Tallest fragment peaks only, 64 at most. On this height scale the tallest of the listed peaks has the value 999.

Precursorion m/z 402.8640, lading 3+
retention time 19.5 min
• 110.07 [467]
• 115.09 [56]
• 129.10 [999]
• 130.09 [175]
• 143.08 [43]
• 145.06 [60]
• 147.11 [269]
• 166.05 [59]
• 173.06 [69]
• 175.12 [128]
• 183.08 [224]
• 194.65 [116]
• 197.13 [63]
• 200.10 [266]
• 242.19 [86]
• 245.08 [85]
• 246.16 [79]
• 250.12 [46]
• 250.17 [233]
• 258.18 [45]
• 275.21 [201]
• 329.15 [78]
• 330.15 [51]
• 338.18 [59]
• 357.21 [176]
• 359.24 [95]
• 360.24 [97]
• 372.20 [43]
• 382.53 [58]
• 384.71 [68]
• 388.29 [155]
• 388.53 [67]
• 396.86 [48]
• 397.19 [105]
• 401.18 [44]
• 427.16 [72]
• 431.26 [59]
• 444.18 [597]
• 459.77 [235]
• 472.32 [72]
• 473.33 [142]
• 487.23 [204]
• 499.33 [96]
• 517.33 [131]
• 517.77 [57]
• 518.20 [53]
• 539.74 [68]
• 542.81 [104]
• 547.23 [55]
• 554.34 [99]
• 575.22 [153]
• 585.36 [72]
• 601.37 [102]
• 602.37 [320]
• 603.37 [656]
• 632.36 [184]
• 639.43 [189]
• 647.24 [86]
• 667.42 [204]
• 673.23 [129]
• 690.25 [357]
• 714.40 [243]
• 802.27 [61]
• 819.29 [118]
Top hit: [+43.0058]-ERDMDELKK
Match confidence: 85%
PTMs: carbamylation on the N-terminus
Error: -0.7 ppm
Intensity explained: 47%
Bonds covered: 8 of 8
Source protein: Sodium/potassium-transporting ATPase subunit alpha-1 (Atp1a1, Q8VDN2)
Taxon: Mus musculus
Measured neutral mass: 1205.570 Da
Fragment ions: 129.10 [y1-18], 130.09 [y1-17], 145.06 [a1], 147.11 [y1], 173.06 [b1], 194.65 [y3^2+], 250.17 [y4-18^2+], 258.18 [y2-17], 275.21 [y2], 329.15 [b2], 388.29 [y3], 396.86 [precursor-18^3+], 397.19 [precursor-17^3+], 427.16 [b3-17], 444.18 [b3], 499.33 [y4-18], 517.33 [y4], 517.77 [y8^2+], 518.20 [int. RDMD], 547.23 [a4], 575.22 [b4], 632.36 [y5], 673.23 [b5-17], 690.25 [b5], 802.27 [b6-17], 819.29 [b6]

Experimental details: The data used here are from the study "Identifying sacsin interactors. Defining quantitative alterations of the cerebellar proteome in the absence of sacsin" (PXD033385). The study's record names Homo sapiens and Mus musculus. Proteolysis: trypsin. Fragmentation by HCD.